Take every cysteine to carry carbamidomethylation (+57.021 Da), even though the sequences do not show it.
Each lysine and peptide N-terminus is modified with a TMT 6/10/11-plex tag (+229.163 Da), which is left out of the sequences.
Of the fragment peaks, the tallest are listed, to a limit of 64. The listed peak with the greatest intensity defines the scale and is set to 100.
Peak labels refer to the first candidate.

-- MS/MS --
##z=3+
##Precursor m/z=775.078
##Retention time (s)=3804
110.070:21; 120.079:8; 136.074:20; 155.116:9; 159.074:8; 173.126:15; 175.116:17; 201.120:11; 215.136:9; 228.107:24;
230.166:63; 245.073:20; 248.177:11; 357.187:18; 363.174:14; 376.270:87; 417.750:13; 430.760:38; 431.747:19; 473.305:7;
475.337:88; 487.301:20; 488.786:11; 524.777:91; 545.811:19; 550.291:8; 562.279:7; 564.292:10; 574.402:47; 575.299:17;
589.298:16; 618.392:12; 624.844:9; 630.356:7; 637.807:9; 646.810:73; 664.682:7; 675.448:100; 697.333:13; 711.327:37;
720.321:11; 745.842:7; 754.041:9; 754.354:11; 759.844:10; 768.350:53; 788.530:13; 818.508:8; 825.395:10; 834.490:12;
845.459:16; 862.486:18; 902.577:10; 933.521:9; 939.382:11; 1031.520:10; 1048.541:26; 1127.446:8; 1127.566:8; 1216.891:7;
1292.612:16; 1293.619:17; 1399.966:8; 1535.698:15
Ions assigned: y1 (376.270), y2 (475.337), y3 (574.402), y4 (675.448), y5 (788.530), y6 (902.577), b5 (862.486), b5^2+ (431.747), b6 (933.521), b7 (1048.541), b7^2+ (524.777), b8^2+ (589.298), b9 (1292.612), b9^2+ (646.810), b10^2+ (711.327), b11 (1535.698), b11^2+ (768.350), b5-NH3 (845.459), b7-NH3 (1031.520), b9-H2O^2+ (637.807), b11-NH3^2+ (759.844), a5 (834.490), int(VT-CO) (173.126), int(VT) (201.120), int(IT) (215.136), int(DE) (245.073), Imm-F (120.079), whole tag (230.166), b9 isotope (1293.619)
Top hit: RVTFEADEN(deam)ENITVVK
Chance of being right: 99%
Modifications: deamidation on N9
Molecular formula: C96[13C]8H169N23[15N]2O34
Monoisotopic mass: 2322.2473 Da
Bonds covered: 11 of 15
Protein match: MICOS complex subunit Mic19 (Chchd3, Q9CRB9)
Species: Mus musculus
Residues the ladder does not order: R1-E5

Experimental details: The sample was sourced from Mus musculus. The sample: run type: fraction series; material: striatum; mixed conditions: vehicle + L-dopa and sitagliptin + L-dopa; fraction: fraction 11. The protein sample was treated with trypsin for digestion. The spectra come from Orbitrap Exploris 240, and fragmentation was by HCD.